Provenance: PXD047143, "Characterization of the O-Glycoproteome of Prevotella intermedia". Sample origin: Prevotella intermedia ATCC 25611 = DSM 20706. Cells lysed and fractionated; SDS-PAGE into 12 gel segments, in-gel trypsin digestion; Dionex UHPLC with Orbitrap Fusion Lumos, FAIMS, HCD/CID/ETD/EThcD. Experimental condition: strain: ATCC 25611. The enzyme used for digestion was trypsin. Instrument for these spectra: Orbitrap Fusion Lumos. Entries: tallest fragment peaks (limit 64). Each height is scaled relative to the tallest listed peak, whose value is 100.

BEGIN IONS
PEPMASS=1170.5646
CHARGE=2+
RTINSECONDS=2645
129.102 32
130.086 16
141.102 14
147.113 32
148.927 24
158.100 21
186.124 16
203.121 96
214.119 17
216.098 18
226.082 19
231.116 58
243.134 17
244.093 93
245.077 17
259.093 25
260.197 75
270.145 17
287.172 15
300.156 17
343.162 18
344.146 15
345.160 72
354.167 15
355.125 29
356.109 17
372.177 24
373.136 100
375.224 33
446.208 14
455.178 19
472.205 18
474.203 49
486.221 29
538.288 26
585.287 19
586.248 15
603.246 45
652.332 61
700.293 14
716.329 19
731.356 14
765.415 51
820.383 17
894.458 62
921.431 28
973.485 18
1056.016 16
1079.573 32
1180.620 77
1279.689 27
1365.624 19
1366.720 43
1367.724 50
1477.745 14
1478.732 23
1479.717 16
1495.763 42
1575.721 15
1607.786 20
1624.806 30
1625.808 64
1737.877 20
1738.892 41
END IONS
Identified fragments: 147.113 y1 +K, 260.197 y2 +L, 375.224 y3 +D, 538.288 y4 +Y, 652.332 y5 +N, 765.415 y6 +L, 894.458 y7 +E, 1079.573 y8 +K[+57.0215], 1180.620 y9 +T, 1279.689 y10 +V, 1366.720 y11 +S, 1495.763 y12 +E, 1624.806 y13 +E, 1737.877 y14 +L, 231.116 b2 +MV, 345.160 b3 +N, 474.203 b4 +E, 603.246 b5 +E, 716.329 b6 +L, 1575.721 b13, 129.102 y1-H2O, 130.086 y1-NH3, 1477.745 y12-H2O, 1478.732 y12-NH3, 1607.786 y13-NH3, 203.121 a2, 446.208 a4, 186.124 internal VN-CO, 214.119 internal VN, 216.098 internal NE-CO, 226.082 internal NE-H2O, 243.134 internal EL, 244.093 internal NE, 259.093 internal EE, 287.172 internal TK[+57.0215], 343.162 internal VNE, 354.167 internal EEL-H2O, 355.125 internal NEE-H2O, 372.177 internal EEL, 373.136 internal NEE, 472.205 internal VNEE, 486.221 internal NEEL, 1367.724 y11 isotope
Proposed peptides:
  MVNEELEESVTK[+57.0215]ELNYDLK	0.90
Chemical formula: C100H162N24O38S
Order taken from the database: M1-V2